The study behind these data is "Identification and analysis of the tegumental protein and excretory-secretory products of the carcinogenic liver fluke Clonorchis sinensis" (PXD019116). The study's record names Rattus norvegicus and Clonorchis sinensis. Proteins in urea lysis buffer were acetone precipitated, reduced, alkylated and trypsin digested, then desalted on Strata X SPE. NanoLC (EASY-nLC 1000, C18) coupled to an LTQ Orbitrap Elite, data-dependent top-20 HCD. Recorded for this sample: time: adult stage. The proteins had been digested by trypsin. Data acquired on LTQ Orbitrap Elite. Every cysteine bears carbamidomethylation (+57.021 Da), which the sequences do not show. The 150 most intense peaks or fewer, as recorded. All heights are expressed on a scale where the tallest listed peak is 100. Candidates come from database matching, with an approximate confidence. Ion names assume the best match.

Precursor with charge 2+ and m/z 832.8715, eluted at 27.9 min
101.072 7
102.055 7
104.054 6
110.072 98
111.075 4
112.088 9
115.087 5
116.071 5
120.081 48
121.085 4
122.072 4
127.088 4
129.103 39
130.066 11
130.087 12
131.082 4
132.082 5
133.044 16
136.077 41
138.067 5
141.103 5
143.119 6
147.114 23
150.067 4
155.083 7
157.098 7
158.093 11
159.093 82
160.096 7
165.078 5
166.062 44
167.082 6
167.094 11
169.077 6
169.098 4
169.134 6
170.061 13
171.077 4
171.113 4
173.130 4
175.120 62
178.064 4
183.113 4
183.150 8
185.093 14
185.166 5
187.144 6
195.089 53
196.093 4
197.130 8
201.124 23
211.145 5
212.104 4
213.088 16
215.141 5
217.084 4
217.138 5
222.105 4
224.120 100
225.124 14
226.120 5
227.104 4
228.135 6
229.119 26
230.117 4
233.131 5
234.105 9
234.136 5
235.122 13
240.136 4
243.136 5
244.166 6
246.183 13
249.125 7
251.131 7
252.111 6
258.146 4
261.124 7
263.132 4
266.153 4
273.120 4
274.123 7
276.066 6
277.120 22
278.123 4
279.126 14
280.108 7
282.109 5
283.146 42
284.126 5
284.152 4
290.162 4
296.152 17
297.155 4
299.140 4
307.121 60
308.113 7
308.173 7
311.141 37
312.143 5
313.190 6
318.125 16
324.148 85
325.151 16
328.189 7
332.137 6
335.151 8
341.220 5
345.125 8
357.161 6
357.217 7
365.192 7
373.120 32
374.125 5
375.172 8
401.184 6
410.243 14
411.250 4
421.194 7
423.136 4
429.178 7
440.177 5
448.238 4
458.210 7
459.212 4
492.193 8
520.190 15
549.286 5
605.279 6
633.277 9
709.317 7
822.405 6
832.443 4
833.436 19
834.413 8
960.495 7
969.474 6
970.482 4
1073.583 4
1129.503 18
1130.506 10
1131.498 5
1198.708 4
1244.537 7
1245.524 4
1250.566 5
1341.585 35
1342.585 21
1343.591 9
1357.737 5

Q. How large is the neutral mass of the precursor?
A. M = (m/z − 1.00728) × 2 = 1663.728 Da.

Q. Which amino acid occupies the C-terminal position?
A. R, that is, arginine.

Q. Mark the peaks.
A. [(175.120, "y1"), (335.151, "y2"), (448.238, "y3"), (549.286, "y4"), (709.317, "y5"), (822.405, "y6"), (969.474, "y7"), (1129.503, "y8"), (1244.537, "y9"), (1341.585, "y10"), (324.148, "b2"), (158.093, "y1-NH3"), (318.125, "y2-NH3"), (296.152, "a2"), (357.161, "LCT-H2O internal"), (373.120, "PDC internal"), (375.172, "LCT internal"), (421.194, "CFL internal"), (423.136, "DCF internal"), (520.190, "PDCF internal"), (633.277, "PDCFL internal"), (110.072, "imm(H)"), (112.088, "imm(R-NH3)"), (120.081, "imm(F)"), (133.044, "imm(C(cam))"), (159.093, "imm(W)"), (111.075, "imm(H) iso1"), (121.085, "imm(F) iso1"), (160.096, "imm(W) iso1"), (297.155, "a2 iso1"), (325.151, "b2 iso1"), (374.125, "PDC internal iso1"), (970.482, "y7 iso1"), (1130.506, "y8 iso1"), (1342.585, "y10 iso1"), (1343.591, "y10 iso2")]

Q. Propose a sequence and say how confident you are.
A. WHPDCFLCTICR (99%)